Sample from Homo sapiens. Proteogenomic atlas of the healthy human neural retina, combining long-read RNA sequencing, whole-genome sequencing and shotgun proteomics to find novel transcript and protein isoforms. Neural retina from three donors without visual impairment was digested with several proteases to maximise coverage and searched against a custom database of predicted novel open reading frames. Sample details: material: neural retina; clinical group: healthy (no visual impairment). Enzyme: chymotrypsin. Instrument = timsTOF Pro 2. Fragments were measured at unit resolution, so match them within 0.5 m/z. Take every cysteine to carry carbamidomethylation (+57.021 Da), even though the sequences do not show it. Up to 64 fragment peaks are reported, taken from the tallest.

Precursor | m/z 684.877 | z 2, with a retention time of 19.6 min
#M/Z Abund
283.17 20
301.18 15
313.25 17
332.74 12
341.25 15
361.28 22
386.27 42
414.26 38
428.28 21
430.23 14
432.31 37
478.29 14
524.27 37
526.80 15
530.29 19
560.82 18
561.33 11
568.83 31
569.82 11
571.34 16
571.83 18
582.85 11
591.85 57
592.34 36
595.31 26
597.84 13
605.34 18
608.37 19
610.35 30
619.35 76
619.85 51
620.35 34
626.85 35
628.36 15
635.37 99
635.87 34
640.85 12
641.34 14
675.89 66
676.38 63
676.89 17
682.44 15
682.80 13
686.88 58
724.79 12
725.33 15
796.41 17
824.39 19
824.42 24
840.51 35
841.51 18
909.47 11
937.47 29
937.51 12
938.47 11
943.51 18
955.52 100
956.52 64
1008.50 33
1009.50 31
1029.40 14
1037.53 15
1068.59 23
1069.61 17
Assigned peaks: y3 (361.28), y4 (432.31), y6 (682.44), y8 (840.51), y9 (955.52), y9^2+ (478.29), y10 (1068.59), y11^2+ (591.85), y12^2+ (635.37), b3 (301.18), b4 (414.26), b8 (824.42), b9 (937.47), b10 (1008.50), b11^2+ (568.83), b12^2+ (619.35), b3-18 (283.17), a4 (386.27), a8 (796.41), a9 (909.47), parent-18^2+ (675.89), y8 isotope (841.51), y9 isotope (956.52), y10 isotope (1069.61)
Likeliest peptide: VSNIDGTHIAKTL
ID confidence: secure
Also possible: none close
PTMs: none; Formula: C59H101N17O20; Calculated monoisotopic mass: 1367.7409 Da; Matched intensity: 51%; Organism: Homo sapiens; Observed mass: 1367.739 Da; Order taken from the database: G6-T7